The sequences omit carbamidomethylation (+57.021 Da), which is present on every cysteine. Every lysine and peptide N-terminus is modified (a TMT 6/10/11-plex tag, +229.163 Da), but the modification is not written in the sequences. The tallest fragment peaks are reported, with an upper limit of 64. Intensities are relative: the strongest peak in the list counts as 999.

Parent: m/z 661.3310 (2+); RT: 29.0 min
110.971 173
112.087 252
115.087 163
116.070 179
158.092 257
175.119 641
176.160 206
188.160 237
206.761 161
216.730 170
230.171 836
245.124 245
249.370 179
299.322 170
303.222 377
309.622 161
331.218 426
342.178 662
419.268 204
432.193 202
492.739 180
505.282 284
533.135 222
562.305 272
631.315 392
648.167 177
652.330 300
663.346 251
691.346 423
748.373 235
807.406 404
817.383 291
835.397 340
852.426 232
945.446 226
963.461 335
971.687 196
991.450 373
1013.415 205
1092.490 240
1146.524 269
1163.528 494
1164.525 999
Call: TSSGEGSQPSR
How sure: almost certain
Other possibilities: nothing close
Molecular formula: C49[13C]4H89N16[15N]O22; Theoretical neutral mass: 1320.6473 Da; Share of listed intensity explained: 57%; Bonds covered: 8 of 10; From protein: Ubiquilin-1 (UBQLN1, Q9UMX0); Residues: 303-313; Neutral mass: 1320.647 Da; Termini: one end was not made by the enzyme
Matched peaks: immonium R-NH3 = 112.087; y1-NH3 = 158.092; y1 = 175.119; tag ion = 230.171; y2-NH3 = 245.124; a1 = 303.222; b1 = 331.218; y3-NH3 = 342.178; b3 = 505.282; b4 = 562.305; y6 = 631.315; prec-H2O²⁺ = 652.330; b5 = 691.346; b6 = 748.373; a7 = 807.406; y8 = 817.383; b7 = 835.397; b8-H2O = 945.446; b8 = 963.461; y10 = 991.450

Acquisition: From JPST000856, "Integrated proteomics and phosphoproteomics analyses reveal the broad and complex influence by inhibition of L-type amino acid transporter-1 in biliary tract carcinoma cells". Sampled organism(s): Homo sapiens. Digested with trypsin. Source instrument: Q Exactive.